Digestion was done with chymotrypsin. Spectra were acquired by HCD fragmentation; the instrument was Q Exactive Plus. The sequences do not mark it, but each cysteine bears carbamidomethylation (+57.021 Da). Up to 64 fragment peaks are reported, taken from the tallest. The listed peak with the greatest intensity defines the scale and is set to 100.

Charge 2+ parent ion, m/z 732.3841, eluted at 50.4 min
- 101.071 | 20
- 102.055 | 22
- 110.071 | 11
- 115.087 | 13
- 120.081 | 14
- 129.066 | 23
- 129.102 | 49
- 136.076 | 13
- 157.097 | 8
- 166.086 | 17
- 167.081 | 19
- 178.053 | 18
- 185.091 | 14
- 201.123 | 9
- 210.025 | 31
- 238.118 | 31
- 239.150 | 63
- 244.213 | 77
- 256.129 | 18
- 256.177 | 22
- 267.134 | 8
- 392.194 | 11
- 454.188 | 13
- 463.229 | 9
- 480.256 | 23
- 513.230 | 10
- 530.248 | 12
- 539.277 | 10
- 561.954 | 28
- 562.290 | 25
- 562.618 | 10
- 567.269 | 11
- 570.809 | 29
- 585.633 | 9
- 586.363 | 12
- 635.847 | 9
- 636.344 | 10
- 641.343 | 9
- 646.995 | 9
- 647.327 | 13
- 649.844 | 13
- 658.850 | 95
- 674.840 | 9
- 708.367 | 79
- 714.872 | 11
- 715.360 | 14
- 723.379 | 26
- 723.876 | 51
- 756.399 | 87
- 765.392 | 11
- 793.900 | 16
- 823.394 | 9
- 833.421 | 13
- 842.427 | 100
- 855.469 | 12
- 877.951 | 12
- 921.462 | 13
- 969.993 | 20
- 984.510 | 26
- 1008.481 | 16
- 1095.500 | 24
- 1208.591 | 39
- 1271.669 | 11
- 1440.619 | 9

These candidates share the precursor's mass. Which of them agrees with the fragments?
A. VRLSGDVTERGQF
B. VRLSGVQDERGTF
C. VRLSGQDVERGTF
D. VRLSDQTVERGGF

Option C.

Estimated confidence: secure, 99%
Interpreted peaks:
756.399  b7
708.367  y6
239.150  b2-NH3
723.876  precursor-NH3^2
1208.591  y11
570.809  b10^2
723.379  precursor-H2O^2
984.510  b9
1095.500  y10
480.256  y4
102.055  E immonium
256.177  b2
101.071  Q immonium
166.086  y1
1008.481  y9
120.081  F immonium
649.844  b12^2
855.469  b8
201.123  LS internal
823.394  y7
463.229  y4-NH3
267.134  y2